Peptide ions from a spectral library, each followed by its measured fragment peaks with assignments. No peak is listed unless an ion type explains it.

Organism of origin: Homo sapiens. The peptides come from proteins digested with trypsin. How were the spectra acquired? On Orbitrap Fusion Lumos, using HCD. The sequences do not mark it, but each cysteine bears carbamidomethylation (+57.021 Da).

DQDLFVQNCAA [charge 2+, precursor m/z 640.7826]
120.081 ... 37 (Imm-F)
133.043 ... 14 (Imm-C(cam))
161.092 ... 11 (y2)
201.124 ... 14 (internal-DL-CO)
226.082 ... 14 (b2-H2O)
227.066 ... 14 (b2-NH3)
228.134 ... 15 (internal-VQ)
229.119 ... 13 (internal-DL)
243.109 ... 15 (internal-QN)
244.093 ... 45 (b2)
275.081 ... 26 (internal-NC)
321.122 ... 15 (y3)
342.093 ... 20 (b3-NH3)
346.118 ... 15 (internal-NCA)
359.120 ... 100 (b3)
376.186 ... 16 (internal-DLF)
403.140 ... 11 (internal-QNC)
435.166 ... 9 (y4)
444.209 ... 13 (a4)
455.177 ... 8 (b4-NH3)
472.204 ... 32 (b4)
619.273 ... 32 (b5)
718.341 ... 18 (b6)
Est. probability: 99%

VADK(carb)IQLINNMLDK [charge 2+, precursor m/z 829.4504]
129.102 ... 19 (y1-H2O)
143.118 ... 20 (a2)
171.113 ... 20 (b2)
242.150 ... 15 (internal-IQ)
244.129 ... 16 (y2-H2O)
262.140 ... 23 (y2)
286.140 ... 28 (b3)
287.135 ... 19 (internal-DK(carb))
360.134 ... 13 (internal-NNM)
375.224 ... 22 (y3)
440.214 ... 25 (b4-NH3)
457.241 ... 28 (b4)
506.264 ... 16 (y4)
553.299 ... 15 (b5-NH3)
620.307 ... 21 (y5)
734.351 ... 71 (y6)
847.435 ... 73 (y7)
960.519 ... 78 (y8)
1070.567 ... 15 (y9-H2O)
1071.553 ... 61 (y9-NH3)
1088.578 ... 100 (y9)
1201.663 ... 62 (y10)
Est. probability: 90%

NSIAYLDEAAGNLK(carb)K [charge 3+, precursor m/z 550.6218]
129.102 ... 26 (y1-H2O)
130.086 ... 16 (y1-NH3)
136.076 ... 42 (Imm-Y)
147.113 ... 26 (y1)
174.087 ... 25 (a2)
201.124 ... 18 (internal-SI)
202.082 ... 34 (b2)
207.113 ... 23 (internal-AY-CO)
229.118 ... 22 (internal-LD)
235.108 ... 30 (internal-AY)
245.077 ... 39 (internal-DE)
297.156 ... 34 (b3-H2O)
301.187 ... 15 (y2-NH3)
315.166 ... 56 (b3)
318.214 ... 23 (y2)
348.192 ... 16 (internal-IAY)
386.203 ... 45 (b4)
435.224 ... 24 (internal-SIAY)
531.258 ... 21 (b5-H2O)
545.342 ... 17 (y4)
585.336 ... 44 (y5-NH3)
602.363 ... 100 (y5)
656.373 ... 43 (y6-NH3)
673.400 ... 76 (y6)
727.412 ... 20 (y7-NH3)
744.437 ... 40 (y7)
777.381 ... 20 (b7)
988.509 ... 17 (y9)
Est. probability: 90%